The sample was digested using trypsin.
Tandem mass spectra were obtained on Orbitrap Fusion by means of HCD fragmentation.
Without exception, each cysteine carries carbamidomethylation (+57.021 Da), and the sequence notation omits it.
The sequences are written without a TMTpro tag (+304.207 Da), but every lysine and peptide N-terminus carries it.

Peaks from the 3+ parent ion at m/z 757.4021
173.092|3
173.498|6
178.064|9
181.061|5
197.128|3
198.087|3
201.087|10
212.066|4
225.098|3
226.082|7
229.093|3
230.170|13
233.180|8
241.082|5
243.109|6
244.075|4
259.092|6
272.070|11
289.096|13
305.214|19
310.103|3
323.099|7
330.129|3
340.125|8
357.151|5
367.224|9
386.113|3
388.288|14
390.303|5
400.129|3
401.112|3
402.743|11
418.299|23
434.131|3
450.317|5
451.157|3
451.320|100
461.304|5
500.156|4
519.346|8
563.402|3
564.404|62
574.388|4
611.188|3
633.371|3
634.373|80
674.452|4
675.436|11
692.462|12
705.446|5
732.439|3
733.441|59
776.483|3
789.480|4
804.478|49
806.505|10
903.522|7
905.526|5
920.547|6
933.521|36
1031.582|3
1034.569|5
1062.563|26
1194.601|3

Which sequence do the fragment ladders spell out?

At charge 3+, a precursor m/z of 757.4021 gives a neutral mass of 2269.184 Da.

With water plus a proton (19.018) as the starting point, the y ladder from the C-terminus reads:
y1 451.320: +432.302 = K(+304.21)
y2 564.404: +113.084 = L/I
y3 692.462: +128.058 = Q
y4 806.505: +114.043 = N
y5 920.547: +114.042 = N
How far from the last y ion to MH+? 1349.64 = a gap (residues unknown)

b ladder from the N-terminus, baseline proton = 1.007:
b1 418.299: +417.292 = L/I with the terminal +304.21
b2 519.346: +101.047 = T
b3 634.373: +115.027 = D
b4 733.441: +99.068 = V
b5 804.478: +71.037 = A
b6 933.521: +129.043 = E
b7 1062.563: +129.042 = E

Across the two ladders, b 1062.563 to the complement of y 920.547: 288.09 = possibly C(+57.02) + Q

Putting the steps together: LTDVAEE[288.09 Da]NNQLK. This is not a full sequence. L stands for leucine or isoleucine, which have the same mass.

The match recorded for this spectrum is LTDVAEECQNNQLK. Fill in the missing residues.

288.09: C(cam)Q, 288.089 by calculation
Calculated mass 2269.187 Da; observed 2269.184 Da.

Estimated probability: 99%
Peak labels: 173.092 is int(AE-CO), 201.087 is int(AE), 229.093 is int(NN), 241.082 is int(EE-H2O), 243.109 is int(QN), 259.092 is int(EE), 289.096 is int(CQ), 305.214 is cleaved tag, 330.129 is int(AEE), 357.151 is int(QNN), 390.303 is a1, 418.299 is b1, 451.320 is y1, 519.346 is b2, 564.404 is y2, 634.373 is b3, 674.452 is y3-H2O, 675.436 is y3-NH3, 692.462 is y3, 705.446 is a4, 733.441 is b4, 776.483 is a5, 789.480 is y4-NH3, 804.478 is b5, 806.505 is y4, 903.522 is y5-NH3, 905.526 is a6, 920.547 is y5, 933.521 is b6, 1031.582 is y6-NH3, 1034.569 is a7, 1062.563 is b7